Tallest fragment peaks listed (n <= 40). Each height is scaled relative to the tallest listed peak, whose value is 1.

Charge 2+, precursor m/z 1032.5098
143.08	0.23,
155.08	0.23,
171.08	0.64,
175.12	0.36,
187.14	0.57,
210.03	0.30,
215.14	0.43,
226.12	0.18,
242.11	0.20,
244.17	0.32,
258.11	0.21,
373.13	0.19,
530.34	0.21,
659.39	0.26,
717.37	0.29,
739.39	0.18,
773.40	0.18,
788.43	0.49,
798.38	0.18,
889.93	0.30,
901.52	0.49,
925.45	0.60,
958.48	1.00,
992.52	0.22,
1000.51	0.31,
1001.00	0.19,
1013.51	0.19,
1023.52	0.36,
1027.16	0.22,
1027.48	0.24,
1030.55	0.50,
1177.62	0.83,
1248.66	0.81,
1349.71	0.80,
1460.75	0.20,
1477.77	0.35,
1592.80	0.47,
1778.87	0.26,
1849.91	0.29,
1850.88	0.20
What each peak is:
530.34 → y4
659.39 → y5 +E
788.43 → y6 +E
901.52 → y7 +I
1030.55 → y8 +E
1177.62 → y9 +F
1248.66 → y10 +A
1349.71 → y11 +T
1477.77 → y12 +Q
739.39 → y12 2+
1592.80 → y13 +N(+0.98)
1778.87 → y15 +GE
889.93 → y15 2+
1849.91 → y16 +A
925.45 → y16 2+
215.14 → b2 +TL
1460.75 → y12-NH3
187.14 → a2
1023.52 → parent-H2O 2+
258.11 → internal-AGE
Possible peptides: {"TLAGEN(+0.98)QTAFEIEELNRK": "highly likely, 90%"}
Molecular formula: C88H142N24O33
Precursor error: -5.8 ppm
Intensity explained: 60%
Cleavages seen: 12 of 17
Protein: Laminin subunit gamma-1 (LAMC1, P11047)
Taxon: Homo sapiens
Order taken from the database: T1-L2, G4-E5, L15-K18

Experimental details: Sample species: Homo sapiens. Proteomic comparison of early stage (IA/IB) lung adenocarcinoma tumor tissue with matched adjacent non-malignant lung tissue from current or former smokers, 38 paired samples. Each sample was analysed in triplicate LC-MS/MS runs in randomized blocks; proteins were related to clinicopathological variables and survival. The digestion used trypsin. Dissociation method: HCD.